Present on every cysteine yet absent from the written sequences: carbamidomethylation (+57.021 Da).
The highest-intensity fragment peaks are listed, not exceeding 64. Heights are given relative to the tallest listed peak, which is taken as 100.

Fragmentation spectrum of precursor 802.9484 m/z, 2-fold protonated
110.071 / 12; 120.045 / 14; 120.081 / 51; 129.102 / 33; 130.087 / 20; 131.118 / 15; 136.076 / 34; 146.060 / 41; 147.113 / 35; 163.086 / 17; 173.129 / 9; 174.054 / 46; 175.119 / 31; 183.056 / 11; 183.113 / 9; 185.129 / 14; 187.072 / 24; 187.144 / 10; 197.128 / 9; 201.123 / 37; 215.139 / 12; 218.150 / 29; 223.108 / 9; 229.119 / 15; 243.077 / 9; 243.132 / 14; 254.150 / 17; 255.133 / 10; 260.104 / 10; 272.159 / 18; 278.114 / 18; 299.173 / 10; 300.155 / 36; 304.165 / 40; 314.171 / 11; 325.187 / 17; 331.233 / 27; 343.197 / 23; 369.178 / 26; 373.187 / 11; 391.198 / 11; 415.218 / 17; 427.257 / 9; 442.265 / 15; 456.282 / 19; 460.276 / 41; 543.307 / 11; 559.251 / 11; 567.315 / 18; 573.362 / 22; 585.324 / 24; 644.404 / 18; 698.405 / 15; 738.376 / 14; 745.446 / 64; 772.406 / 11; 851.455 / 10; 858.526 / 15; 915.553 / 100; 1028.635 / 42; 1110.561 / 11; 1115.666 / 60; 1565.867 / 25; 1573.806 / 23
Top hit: ADIW[Trp->Kynurenin]SLGITAIELAK (90%)
Monoisotopic mass: 1603.8821 Da | Observed mass: 1603.882 Da
Peak labels: y1 +K 147.11, y2 +A 218.15, y3 +L 331.23, y4 +E 460.28, y5 +I 573.36, y6 +A 644.40, y7 +T 745.45, y8 +I 858.53, y9 +G 915.55, y10 +L 1028.64, y11 +S 1115.67, b2 +AD 187.07, b3 +I 300.16, y1-H2O 129.10, y1-NH3 130.09, y2-NH3 201.12, y4-H2O 442.27, b5-H2O 559.25, a3 272.16, internal AI 185.13, internal IT-CO 187.14, internal IT-H2O 197.13, internal IT 215.14, internal DI 229.12, internal IE 243.13, internal W[Trp->Kynurenin]S-H2O 260.10, internal W[Trp->Kynurenin]S 278.11, internal IW[Trp->Kynurenin] 304.17, internal AIE 314.17, internal GITA 343.20, internal IW[Trp->Kynurenin]S-H2O 373.19, internal IW[Trp->Kynurenin]S 391.20, internal TAIE 415.22, internal AIEL 427.26

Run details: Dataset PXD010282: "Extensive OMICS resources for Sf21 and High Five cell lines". The study's record names Spodoptera frugiperda and Trichoplusia ni. Sample details: strain: Sf21; material: cells; extract: tryptic peptides, high pH reversed-phase prefractionated; method: MaxQuant Andromeda peak list, HCD FTMS. The protease here was trypsin. These are deconvoluted peaks, so an ion of higher charge, the precursor included, can appear at its 1+ m/z.